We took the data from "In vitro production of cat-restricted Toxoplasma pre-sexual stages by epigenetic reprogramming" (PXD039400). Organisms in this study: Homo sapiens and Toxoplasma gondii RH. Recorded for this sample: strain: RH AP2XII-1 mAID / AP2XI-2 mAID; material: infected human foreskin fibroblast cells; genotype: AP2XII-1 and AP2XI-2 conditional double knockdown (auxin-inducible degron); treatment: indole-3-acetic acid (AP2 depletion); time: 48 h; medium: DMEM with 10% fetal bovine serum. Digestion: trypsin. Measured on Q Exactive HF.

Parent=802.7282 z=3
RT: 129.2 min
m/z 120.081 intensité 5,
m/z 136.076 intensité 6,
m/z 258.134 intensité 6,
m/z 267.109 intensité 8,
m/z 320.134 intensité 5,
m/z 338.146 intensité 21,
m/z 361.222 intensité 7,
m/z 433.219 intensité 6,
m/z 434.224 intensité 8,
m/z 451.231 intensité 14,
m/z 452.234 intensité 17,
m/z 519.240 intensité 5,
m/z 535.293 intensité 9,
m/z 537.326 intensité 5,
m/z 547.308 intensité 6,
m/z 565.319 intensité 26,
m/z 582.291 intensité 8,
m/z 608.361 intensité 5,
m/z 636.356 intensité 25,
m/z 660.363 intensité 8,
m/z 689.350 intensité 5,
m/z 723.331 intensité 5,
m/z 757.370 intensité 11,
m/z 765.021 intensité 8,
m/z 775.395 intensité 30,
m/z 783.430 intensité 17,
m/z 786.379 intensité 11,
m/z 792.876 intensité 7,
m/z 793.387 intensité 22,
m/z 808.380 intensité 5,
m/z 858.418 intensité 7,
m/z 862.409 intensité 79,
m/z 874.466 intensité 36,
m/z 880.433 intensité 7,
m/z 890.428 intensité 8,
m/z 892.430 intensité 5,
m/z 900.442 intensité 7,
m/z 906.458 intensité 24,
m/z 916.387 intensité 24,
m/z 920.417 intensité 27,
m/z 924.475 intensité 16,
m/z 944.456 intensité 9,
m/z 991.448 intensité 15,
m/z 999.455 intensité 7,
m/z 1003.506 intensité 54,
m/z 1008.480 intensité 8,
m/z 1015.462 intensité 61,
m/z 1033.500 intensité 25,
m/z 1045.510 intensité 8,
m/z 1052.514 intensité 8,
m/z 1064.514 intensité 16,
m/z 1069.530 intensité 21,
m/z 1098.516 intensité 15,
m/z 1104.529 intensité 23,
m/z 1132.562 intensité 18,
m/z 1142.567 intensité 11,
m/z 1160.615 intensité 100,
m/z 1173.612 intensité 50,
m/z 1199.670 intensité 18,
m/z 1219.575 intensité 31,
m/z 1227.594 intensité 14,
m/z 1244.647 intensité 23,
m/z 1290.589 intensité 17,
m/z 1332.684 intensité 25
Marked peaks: 120.081 is Imm-F; 660.363 is y5; 775.395 is y6; 874.466 is y7; 916.387 is b8; 1003.506 is y8; 1015.462 is b9; 1098.516 is b10-CH4SO; 1173.612 is y10; 1244.647 is y11; 1290.589 is b12
Peptide: EAAM(+15.99)RPDEVFAGLEVDEEVRK (0.90)
Formula: C102H164N28O37S
Precursor mass error: +3.9 ppm
Explained intensity: 28%
Bond coverage: 9 of 20
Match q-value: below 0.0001
Protein: Eukaryotic translation initiation factor 2 subunit 1 (BN1205_097260, B9PII8)
Order taken from the database: E1-E8, E17-K21